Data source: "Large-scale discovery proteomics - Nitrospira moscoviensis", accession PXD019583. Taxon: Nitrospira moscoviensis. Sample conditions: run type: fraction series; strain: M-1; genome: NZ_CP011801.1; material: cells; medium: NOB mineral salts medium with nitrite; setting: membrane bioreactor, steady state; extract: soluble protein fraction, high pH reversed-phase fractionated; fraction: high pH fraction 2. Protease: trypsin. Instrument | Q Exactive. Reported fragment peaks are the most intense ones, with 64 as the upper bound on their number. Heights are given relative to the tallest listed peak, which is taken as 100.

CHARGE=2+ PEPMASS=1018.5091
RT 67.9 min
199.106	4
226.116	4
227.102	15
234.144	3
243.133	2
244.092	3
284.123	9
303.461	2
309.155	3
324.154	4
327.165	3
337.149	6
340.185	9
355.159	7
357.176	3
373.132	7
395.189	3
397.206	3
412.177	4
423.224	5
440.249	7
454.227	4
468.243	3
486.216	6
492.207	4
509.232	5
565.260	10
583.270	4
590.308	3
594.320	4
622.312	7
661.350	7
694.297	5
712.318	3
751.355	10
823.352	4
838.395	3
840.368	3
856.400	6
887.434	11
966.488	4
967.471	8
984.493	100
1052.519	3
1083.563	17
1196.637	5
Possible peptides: {"AGPELNEEIVPPEANLESK": "99%"}
Calculated mass: 2035.0110 Da; Mass error: -3.6 ppm; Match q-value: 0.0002; Protein: Putative Aminomethyltransferase, glycine cleavage system T protein (NITMOv2_0944, A0A0K2G8U3); Position in protein: 253-271; Neutral mass: 2035.004 Da; Residues the ladder does not order: A1-P3, N6-E8, P12-E13, N15-E17, S18-K19
What each peak is: 984.493 (y9+), 1083.563 (y10+), 227.102 (PE internal), 887.434 (y8+), 565.260 (b6-NH3+), 340.185 (PEL internal), 284.123 (GPE internal), 967.471 (y9-NH3+), 440.249 (a5+), 355.159 (b4+), 622.312 (PPEANL internal), 373.132 (NEE internal), 661.350 (y6+), 486.216 (ELNE internal), 337.149 (b4-H2O+), 694.297 (b7-NH3+), 423.224 (VPPE internal), 1196.637 (y11+), 509.232 (PPEAN internal), 199.106 (PE-CO internal), 412.177 (PEAN internal), 583.270 (PELNE internal), 226.116 (b3+), 966.488 (y9-H2O+), 823.352 (b8-NH3+), 454.227 (PELN internal), 324.154 (PPE internal), 234.144 (y2+), 395.189 (PPEA internal), 357.176 (ELN internal), 468.243 (b5+), 397.206 (GPEL internal), 1052.519 (b10+), 244.092 (NE internal), 840.368 (b8+), 327.165 (a4+), 590.308 (y5+), 243.133 (EL internal)